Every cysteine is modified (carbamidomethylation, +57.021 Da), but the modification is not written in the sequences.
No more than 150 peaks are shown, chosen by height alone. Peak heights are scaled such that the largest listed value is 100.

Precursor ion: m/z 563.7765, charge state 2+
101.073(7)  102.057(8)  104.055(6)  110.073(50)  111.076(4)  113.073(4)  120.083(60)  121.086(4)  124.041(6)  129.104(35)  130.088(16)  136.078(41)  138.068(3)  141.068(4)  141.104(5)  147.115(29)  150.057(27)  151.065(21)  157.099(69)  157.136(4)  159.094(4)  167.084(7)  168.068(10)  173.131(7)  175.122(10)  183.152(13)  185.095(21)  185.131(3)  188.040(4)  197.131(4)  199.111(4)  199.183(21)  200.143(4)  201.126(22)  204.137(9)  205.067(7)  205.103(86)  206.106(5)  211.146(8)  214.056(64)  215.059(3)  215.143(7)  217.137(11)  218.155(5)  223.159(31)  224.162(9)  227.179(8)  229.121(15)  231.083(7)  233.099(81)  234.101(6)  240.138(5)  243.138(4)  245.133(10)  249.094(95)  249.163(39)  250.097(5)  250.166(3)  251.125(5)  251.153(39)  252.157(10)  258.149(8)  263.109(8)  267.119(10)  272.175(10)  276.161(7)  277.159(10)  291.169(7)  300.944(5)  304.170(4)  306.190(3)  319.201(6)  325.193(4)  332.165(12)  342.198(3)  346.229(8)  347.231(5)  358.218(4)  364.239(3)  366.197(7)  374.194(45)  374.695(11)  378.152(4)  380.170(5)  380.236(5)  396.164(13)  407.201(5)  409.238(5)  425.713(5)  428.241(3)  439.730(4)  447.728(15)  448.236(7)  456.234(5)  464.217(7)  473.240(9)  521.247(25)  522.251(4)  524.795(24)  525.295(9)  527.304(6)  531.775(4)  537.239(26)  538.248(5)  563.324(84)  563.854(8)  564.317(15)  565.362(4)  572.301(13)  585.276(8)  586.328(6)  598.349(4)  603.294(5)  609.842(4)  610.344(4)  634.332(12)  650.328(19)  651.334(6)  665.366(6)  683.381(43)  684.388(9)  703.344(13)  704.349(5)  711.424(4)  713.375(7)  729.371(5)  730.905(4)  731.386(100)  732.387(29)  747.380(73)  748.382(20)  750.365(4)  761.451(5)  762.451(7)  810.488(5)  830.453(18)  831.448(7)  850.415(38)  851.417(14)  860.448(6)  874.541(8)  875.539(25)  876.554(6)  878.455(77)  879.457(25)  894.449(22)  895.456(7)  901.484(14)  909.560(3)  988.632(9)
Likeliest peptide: TM(+15.99)FPLGGMEK (98%)
Mods: oxidation on M2 | Elemental formula: C49H79N11O15S2 | Share of listed intensity explained: 29% | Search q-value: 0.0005 | Measured neutral mass: 1125.538 Da
Matched peaks:
147.115,y1
276.161,y2
407.201,y3
521.247,y5
634.332,y6
731.386,y7
366.197,y7++
878.455,y8
439.730,y8++
249.094,b2
396.164,b3
129.104,y1-H2O
130.088,y1-NH3
258.149,y2-H2O
713.375,y7-H2O
860.448,y8-H2O
185.095,b2-CH4SO
231.083,b2-H2O
332.165,b3-CH4SO
378.152,b3-H2O
531.775,precursor-CH4SO++
325.193,int(PLGG)
358.218,int(FPL)
456.234,int(PLGGM)
585.276,int(PLGGME)
102.057,E immonium
104.055,M immonium
120.083,F immonium
121.086,F immonium isotope
250.097,b2 isotope
522.251,y5 isotope
732.387,y7 isotope
879.457,y8 isotope

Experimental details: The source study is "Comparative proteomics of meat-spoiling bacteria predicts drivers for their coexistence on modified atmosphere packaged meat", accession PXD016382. Conditions of this sample: material: bacterial cells; medium: meat simulation medium; time: exponential growth phase. Protease: trypsin. Instrument: Q Exactive HF-X (fragmentation by HCD).